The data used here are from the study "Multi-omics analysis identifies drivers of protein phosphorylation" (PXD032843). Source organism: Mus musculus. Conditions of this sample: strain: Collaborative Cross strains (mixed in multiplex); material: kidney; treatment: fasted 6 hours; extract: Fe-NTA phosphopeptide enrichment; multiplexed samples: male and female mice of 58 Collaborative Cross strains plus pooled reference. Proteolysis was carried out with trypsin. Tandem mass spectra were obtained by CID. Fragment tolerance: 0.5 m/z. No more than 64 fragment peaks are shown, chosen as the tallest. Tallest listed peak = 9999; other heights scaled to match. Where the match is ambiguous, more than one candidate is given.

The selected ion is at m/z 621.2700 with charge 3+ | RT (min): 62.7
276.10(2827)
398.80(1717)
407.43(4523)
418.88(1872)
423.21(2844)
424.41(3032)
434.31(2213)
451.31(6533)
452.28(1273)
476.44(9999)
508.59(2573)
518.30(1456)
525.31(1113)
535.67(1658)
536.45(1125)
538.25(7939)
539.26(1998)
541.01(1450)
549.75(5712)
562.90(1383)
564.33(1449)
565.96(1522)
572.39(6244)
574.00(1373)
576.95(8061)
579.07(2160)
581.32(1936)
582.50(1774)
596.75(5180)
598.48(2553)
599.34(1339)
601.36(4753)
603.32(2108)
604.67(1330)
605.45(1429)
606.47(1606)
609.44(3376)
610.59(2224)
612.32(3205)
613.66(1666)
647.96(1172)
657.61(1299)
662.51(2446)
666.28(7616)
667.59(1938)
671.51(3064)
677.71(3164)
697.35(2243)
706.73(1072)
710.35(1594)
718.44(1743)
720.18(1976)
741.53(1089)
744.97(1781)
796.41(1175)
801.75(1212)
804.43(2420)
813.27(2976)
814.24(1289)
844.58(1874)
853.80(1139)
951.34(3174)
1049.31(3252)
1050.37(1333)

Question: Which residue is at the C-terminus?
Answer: Residue: arginine (R).

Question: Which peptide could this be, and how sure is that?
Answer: [TMTpro]-EFES[Phospho]GDFQDFTR
Match confidence: 0.99

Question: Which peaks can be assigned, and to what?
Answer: 476.44 -> b6-H3PO4++, 576.95 -> y9++, 538.25 -> y4+, 666.28 -> y5+, 549.75 -> b7-H3PO4++, 407.43 -> y6++, 1049.31 -> b6+, 671.51 -> b9-H3PO4++, 813.27 -> y6+, 423.21 -> y3+, 276.10 -> y2+, 434.31 -> b1+, 539.26 -> y4+ 13C, 720.18 -> b9++, 581.32 -> b2+, 844.58 -> b11++, 744.97 -> b10-H3PO4++, 613.66 -> b8-H3PO4++, 710.35 -> b3+, 1050.37 -> b6+ 13C, 814.24 -> y6+ 13C, 525.31 -> b6++

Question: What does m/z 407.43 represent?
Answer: It is y6++ at m/z 407.43: the last 6 residues (FQDFTR), charge 2+.

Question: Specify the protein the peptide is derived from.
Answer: Synergin gamma (Synrg, Q5SV85), residues 971 to 982.